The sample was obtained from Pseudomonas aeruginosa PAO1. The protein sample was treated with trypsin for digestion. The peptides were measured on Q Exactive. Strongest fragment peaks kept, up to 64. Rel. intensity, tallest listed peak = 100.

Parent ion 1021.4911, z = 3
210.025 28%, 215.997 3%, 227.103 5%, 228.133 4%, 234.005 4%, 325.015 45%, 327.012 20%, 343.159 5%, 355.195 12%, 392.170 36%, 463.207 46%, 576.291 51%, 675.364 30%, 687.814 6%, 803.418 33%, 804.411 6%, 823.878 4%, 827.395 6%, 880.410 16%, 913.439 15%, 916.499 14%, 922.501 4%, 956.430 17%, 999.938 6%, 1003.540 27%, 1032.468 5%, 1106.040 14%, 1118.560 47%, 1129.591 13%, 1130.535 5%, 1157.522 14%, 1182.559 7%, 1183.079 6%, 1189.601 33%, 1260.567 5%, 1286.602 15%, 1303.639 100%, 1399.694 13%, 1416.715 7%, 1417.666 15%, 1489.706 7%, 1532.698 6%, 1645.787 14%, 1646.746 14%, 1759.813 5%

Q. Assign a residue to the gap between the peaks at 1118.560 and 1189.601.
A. They sit 71.041 apart, and that matches alanine (A) (residue mass 71.037).

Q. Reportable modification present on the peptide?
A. Yes. To report: carbamidomethylation on C28.

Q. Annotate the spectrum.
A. 227.103 internal-PE | 228.133 internal-NI | 343.159 internal-LDN | 355.195 internal-PEK | 392.170 y_3 | 463.207 y_4 | 576.291 y_5 | 675.364 y_6 | 803.418 y_7 | 823.878 b_16^2 | 827.395 b_8 | 880.410 b_17^2 | 916.499 y_8 | 956.430 b_9 | 1003.540 y_9 | 1118.560 y_10 | 1130.535 b_22^2 | 1157.522 b_12 | 1183.079 y_22^2 | 1189.601 y_11 | 1286.602 y_12-NH3 | 1303.639 y_12 | 1399.694 y_13-NH3 | 1416.715 y_13 | 1417.666 b_14 | 1532.698 b_15 | 1645.787 y_15 | 1646.746 b_16 | 1759.813 b_17

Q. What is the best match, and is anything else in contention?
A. {"SANPEKAEEGGSFLDNINADSLQVLAGC[Carbamidomethyl]R": "99%"}

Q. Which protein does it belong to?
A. Glutamine--tRNA ligase (glnS, Q9I2U8), residues 479 to 507.

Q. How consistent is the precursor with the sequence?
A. The theoretical m/z is 1021.4876, which gives an error of +3.4 ppm.

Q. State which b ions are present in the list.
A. b8, b9, b12, b14, b15, b16, b17 and b22.